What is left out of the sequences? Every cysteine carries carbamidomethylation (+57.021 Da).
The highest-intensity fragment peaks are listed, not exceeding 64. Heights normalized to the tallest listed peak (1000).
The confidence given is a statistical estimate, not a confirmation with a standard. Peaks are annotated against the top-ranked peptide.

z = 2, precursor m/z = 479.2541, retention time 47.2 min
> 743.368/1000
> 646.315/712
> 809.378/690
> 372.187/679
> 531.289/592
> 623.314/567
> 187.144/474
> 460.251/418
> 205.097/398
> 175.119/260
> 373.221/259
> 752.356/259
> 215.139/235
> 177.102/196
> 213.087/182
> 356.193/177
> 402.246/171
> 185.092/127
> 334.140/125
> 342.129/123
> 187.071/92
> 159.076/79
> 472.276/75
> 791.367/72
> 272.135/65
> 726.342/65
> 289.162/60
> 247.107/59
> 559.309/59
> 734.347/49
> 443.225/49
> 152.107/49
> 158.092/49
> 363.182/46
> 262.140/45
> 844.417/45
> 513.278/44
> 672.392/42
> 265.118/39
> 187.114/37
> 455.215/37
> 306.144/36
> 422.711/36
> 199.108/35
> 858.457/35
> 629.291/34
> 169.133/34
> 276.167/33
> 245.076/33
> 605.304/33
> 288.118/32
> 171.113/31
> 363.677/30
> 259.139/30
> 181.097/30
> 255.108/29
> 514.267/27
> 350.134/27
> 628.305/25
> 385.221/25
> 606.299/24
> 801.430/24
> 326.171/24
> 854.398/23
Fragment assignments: {"743.368": "y6", "646.315": "y5", "372.187": "y6 2+", "531.289": "y4", "187.144": "a2", "175.119": "y1", "215.139": "b2", "213.087": "int PD", "402.246": "y3", "185.092": "int PD-CO", "342.129": "int PDE", "272.135": "y2-NH3", "726.342": "y6-NH3", "289.162": "y2", "158.092": "y1-NH3", "363.182": "y6-H2O 2+", "844.417": "y7", "513.278": "y4-H2O", "455.215": "int PDEL", "422.711": "y7 2+", "199.108": "int TP", "629.291": "y5-NH3", "245.076": "int DE", "171.113": "int TP-CO", "363.677": "y6-NH3 2+", "181.097": "int TP-H2O", "514.267": "y4-NH3", "628.305": "y5-H2O", "385.221": "y3-NH3"}
Best candidate: ITPDELNR
Match probability: 99%
Alternatives: none in contention
Molecular formula: C40H68N12O15; Precursor mass error: +1.0 ppm; Matched intensity: 56%; Source protein: Peptidoglycan binding domain protein (SPO1354, Q5LTQ9); Protein's organism: Ruegeria pomeroyi
Likely also present: FGEYSPTR, 2+, precursor 478.73. Ions: b2 205.097, y2 276.167, b3 334.140, y3 373.221, y4 460.251, y5 623.314, y6 752.356, y7 809.378

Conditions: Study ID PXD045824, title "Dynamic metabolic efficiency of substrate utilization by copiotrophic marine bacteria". Species in the dataset: Alteromonas macleodii and Ruegeria pomeroyi DSS-3. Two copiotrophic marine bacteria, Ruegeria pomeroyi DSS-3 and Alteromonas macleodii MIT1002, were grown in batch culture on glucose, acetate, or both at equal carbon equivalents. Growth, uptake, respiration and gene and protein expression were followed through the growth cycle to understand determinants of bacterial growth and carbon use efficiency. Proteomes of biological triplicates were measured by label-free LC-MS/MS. The sample: strain: DSS-3; material: cells; medium: glucose + acetate. The peptides result from digestion with trypsin. Source instrument: Orbitrap Fusion.